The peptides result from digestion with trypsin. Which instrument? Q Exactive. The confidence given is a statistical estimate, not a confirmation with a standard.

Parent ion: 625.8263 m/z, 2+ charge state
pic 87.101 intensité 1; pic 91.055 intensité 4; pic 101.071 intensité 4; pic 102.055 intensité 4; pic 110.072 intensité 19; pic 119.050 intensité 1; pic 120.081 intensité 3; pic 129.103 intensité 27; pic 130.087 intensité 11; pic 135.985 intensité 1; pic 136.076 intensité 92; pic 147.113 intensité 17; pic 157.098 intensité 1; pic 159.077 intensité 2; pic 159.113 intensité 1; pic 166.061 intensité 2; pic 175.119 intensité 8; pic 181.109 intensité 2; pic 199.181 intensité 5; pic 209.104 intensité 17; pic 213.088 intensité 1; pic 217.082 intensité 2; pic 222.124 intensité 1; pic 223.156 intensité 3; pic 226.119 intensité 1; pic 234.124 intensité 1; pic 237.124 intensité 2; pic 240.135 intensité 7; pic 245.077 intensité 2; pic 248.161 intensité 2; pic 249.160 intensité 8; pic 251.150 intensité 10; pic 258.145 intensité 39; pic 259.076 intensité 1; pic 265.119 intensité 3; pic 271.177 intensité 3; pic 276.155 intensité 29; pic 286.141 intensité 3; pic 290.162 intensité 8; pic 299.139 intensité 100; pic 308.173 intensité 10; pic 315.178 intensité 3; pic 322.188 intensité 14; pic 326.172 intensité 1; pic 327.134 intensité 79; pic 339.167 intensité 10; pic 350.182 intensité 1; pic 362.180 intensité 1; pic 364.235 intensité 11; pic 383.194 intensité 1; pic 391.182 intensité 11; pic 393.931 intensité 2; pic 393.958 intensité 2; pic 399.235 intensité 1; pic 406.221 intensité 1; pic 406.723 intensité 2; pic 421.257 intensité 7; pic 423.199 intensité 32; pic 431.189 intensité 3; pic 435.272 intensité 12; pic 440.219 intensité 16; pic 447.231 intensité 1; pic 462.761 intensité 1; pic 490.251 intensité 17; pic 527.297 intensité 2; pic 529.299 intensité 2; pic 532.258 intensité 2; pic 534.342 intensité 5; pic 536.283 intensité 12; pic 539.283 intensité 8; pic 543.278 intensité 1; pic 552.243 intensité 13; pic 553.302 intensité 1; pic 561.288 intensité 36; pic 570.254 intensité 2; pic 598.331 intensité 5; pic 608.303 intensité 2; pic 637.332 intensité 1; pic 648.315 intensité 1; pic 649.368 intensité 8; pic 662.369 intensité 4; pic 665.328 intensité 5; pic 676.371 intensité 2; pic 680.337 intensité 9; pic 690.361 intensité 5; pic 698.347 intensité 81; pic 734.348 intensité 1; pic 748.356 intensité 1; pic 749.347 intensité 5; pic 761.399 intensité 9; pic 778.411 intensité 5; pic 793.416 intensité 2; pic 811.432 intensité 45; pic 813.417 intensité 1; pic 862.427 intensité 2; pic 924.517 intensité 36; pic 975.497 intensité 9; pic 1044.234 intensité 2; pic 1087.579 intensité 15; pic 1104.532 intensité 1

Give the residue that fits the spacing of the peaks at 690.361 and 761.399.
The spacing comes out at 71.038. That corresponds to alanine (A), residue mass 71.037.

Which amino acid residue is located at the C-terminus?
Residue: lysine (K).

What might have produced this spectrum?
YYIIHAVDEK (99%)

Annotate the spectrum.
- a2, 299.139
- imm. Y, 136.076
- y6, 698.347
- b2, 327.134
- y7, 811.432
- y2-H2O, 258.145
- y8, 924.517
- y5, 561.288
- internal HAVD, 423.199
- y2, 276.155
- y1-H2O, 129.103
- imm. H, 110.072
- y1, 147.113
- internal HA, 209.104
- y4, 490.251
- b3, 440.219
- y9, 1087.579
- internal IHA, 322.188
- internal IIHA, 435.272
- y1-NH3, 130.087
- internal IIH, 364.235
- y3, 391.182
- internal IH, 251.150
- internal HAV, 308.173
- b6, 761.399
- b8, 975.497
- y6-H2O, 680.337
- internal IHAV, 421.257
- b5, 690.361
- imm. E, 102.055
- a5, 662.369
- internal AVD, 286.141
- internal IH-CO, 223.156
- y7-H2O, 793.416
- internal HA-CO, 181.109
- internal YIIH, 527.297
- internal DE-CO, 217.082
- internal DE, 245.077
- b9, 1104.532
- y8²⁺, 462.761
- y5-H2O, 543.278
- b4, 553.302
- y7²⁺, 406.221